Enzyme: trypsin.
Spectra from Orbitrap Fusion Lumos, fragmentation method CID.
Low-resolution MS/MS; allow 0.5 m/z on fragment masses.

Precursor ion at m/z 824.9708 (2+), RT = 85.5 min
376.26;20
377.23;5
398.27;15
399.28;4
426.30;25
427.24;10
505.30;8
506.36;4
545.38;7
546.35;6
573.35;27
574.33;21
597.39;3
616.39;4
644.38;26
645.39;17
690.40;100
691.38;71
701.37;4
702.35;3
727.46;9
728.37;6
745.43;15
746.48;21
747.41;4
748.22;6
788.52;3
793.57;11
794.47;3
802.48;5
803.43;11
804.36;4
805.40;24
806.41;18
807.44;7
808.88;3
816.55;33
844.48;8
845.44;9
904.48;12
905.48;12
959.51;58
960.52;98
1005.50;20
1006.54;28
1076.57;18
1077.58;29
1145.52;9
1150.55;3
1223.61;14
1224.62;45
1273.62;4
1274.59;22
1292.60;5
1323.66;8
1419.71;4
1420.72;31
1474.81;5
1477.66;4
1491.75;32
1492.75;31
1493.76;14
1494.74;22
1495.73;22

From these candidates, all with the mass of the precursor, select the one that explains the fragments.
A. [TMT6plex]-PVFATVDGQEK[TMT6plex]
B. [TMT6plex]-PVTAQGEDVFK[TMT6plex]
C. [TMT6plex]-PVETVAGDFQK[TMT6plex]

Answer: A, [TMT6plex]-PVFATVDGQEK[TMT6plex].

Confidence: 0.99
Identified fragments: y1 +K[TMT6plex] = 376.26; y2 +E = 505.30; y4 +GQ = 690.40; y5 +D = 805.40; y6 +V = 904.48; y7 +T = 1005.50; y8 +A = 1076.57; y9 +F = 1223.61; b2 +[TMT6plex]-PV = 426.30; b3 +F = 573.35; b4 +A = 644.38; b5 +T = 745.43; b6 +V = 844.48; b7 +D = 959.51; b10 +GQE = 1273.62; y5-17 = 788.52; b5-18 = 727.46; a2 = 398.27; a3 = 545.38; y1 M+1 = 377.23; b2 M+1 = 427.24